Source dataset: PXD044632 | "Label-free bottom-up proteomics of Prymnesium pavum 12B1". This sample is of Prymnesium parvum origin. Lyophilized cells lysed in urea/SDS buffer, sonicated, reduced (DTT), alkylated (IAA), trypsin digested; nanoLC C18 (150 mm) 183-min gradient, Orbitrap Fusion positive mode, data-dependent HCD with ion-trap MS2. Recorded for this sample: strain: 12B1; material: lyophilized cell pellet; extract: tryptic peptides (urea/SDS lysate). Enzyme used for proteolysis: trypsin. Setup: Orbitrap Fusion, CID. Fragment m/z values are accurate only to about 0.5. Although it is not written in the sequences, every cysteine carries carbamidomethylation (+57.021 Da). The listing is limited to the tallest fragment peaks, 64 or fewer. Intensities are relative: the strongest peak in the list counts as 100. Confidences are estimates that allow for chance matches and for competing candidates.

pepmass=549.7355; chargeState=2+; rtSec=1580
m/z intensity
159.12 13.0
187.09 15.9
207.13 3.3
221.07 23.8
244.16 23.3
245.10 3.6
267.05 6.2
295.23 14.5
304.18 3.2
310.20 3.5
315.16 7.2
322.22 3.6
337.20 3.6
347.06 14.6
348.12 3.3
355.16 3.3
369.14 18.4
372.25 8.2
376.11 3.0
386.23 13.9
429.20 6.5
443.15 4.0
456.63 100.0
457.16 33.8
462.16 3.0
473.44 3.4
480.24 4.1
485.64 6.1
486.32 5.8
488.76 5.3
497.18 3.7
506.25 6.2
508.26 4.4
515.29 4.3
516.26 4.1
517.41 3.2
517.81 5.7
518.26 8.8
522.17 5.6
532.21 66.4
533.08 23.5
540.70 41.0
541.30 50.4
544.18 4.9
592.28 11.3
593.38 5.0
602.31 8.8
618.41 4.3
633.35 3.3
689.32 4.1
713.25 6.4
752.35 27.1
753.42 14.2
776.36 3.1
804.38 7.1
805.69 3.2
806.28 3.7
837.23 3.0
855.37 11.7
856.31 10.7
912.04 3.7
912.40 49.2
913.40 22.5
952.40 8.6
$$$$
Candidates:
* SVCCYGGAPK: 99%
Monoisotopic mass: 1097.4634 Da | Precursor error: -6.3 ppm | Share of listed intensity explained: 48% | Bonds covered: 9 of 9 | Protein: RNA helicase (AB1Y20_023078, A0AB34JG25) | Species: Prymnesium parvum | Precursor neutral mass: 1097.456 Da | Order not shown by the fragments: none
Peaks accounted for:
a2+	159.12
b2+	187.09
y2+	244.16
y3+	315.16
b3+	347.06
y4+	372.25
y5+	429.20
y8++	456.63
y9++	506.25
precursor-H2O++	540.70
y6+	592.28
y6+ isotope	593.38
y7+	752.35
y7+ isotope	753.42
b8-H2O+	837.23
b8+	855.37
y8+	912.40
y8+ isotope	913.40
b9+	952.40